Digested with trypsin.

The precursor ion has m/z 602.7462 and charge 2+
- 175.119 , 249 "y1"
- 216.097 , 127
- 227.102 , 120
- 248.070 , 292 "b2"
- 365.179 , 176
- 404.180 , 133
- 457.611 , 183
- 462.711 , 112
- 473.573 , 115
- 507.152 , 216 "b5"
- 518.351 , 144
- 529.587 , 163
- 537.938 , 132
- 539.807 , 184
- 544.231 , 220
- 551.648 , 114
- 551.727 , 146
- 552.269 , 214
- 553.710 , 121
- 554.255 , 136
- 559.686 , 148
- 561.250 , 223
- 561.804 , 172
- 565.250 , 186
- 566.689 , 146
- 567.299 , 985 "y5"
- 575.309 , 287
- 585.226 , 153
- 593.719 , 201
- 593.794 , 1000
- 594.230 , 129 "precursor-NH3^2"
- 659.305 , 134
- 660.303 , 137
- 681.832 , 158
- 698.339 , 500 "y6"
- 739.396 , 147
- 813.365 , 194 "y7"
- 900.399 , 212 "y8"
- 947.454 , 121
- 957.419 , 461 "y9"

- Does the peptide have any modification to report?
  Yes. Mods: carbamidomethylation on C1.

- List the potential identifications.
  #1 C[Carbamidomethyl]SGSDMPASHR [0.99]

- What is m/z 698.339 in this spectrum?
  The ion at m/z 698.339 is y6, corresponding to the last 6 residues (MPASHR), charge 1+.

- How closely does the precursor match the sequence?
  The calculated m/z equals 602.7453; accordingly, the error equals +1.5 ppm.

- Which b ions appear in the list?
  b2 and b5.